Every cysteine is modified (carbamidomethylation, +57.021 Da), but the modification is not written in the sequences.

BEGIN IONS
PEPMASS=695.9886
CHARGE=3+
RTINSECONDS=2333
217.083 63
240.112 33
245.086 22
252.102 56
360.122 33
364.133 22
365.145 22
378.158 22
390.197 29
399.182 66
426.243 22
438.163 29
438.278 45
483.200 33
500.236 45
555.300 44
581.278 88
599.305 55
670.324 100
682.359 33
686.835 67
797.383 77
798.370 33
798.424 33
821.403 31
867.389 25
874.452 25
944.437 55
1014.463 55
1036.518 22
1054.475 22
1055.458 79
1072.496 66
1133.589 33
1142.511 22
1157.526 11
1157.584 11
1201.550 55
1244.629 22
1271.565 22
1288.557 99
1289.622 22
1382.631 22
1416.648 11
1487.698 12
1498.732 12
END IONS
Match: NHFTVAQSEQFDEDYKK
Conf.: near certain, 99%
Other contenders: none in contention
Calculated monoisotopic mass: 2084.9439 Da
Mass error: +0.0 ppm
Explained intensity: 60%
Bond coverage: 10 of 16
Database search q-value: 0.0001
Measured neutral mass: 2084.944 Da
Residues the ladder does not order: N1-F3, D12-D14, Y15-K17
Labelled peaks: {"217.08": "internal SE", "399.18": "b3", "438.28": "y3", "483.20": "b4-NH3", "500.24": "b4", "581.28": "b5-H2O", "599.31": "b5", "670.32": "b6", "797.38": "y6", "944.44": "y7", "1014.46": "b9", "1054.48": "y8-H2O", "1055.46": "y8-NH3", "1072.50": "y8", "1142.51": "b10", "1201.55": "y9", "1271.57": "b11-H2O", "1288.56": "y10", "1289.62": "b11", "1416.65": "y11", "1487.70": "y12"}

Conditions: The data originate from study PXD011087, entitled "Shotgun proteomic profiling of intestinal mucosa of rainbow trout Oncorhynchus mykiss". The sample originates from Oncorhynchus mykiss. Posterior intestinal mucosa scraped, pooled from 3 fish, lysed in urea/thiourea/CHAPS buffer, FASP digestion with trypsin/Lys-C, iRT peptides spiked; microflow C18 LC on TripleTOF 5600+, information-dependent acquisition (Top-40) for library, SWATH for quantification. The sample: material: posterior intestinal mucosa; treatment: Yersinia ruckeri biotype 1 (CSF007-82) bath exposure; time: 3 days post exposure; extract: FASP tryptic digest. The digest was prepared with trypsin. The instrument in this experiment was TripleTOF 5600.